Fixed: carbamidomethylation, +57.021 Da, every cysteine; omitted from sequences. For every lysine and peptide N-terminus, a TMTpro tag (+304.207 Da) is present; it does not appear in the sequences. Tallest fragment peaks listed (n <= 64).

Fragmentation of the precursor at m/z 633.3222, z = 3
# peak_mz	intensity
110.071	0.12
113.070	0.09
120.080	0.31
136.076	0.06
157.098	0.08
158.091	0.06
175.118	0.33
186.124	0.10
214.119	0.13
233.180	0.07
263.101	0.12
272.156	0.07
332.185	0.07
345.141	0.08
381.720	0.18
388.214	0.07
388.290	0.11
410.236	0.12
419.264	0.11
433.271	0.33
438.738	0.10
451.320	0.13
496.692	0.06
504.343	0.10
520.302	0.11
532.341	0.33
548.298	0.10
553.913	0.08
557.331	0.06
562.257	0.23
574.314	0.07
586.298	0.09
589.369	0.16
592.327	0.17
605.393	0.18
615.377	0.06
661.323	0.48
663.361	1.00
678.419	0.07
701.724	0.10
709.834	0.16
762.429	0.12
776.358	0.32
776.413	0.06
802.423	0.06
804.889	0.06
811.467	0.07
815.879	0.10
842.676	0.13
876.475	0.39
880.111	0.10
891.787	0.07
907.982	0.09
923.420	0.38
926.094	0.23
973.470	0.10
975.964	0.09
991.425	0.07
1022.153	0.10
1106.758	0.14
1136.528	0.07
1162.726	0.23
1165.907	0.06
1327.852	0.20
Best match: DTAAVGGVFDVSNADR (confidence 99%)
Formula: C74[13C]7H129N21[15N]2O29
Theoretical neutral mass: 1896.9502 Da
Precursor mass error: -2.9 ppm
Share of listed intensity explained: 44%
Backbone bonds with an ion: 9 of 15
Protein match: Creatine kinase B-type (CKB, P12277)
Residues the ladder does not order: D1-A3, S12-D15
Labelled peaks: immonium F at 120.080; VG internal at 157.098; y1-NH3 at 158.091; y1 at 175.118; VGG internal at 214.119; FD internal at 263.101; y5 at 562.257; b3-H2O at 574.314; b3 at 592.327; y6 at 661.323; b4 at 663.361; b5 at 762.429; y7 at 776.358; b7 at 876.475; y8 at 923.420; y11 at 1136.528

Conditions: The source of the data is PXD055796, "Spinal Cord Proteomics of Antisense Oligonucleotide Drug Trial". Organism of origin: Homo sapiens. The sample: run type: fraction series; material: spinal cord tissue; extract: high-pH reversed-phase peptide fraction; fraction: 57. Peptides were produced with trypsin as the protease. Acquisition: HCD on Orbitrap Astral.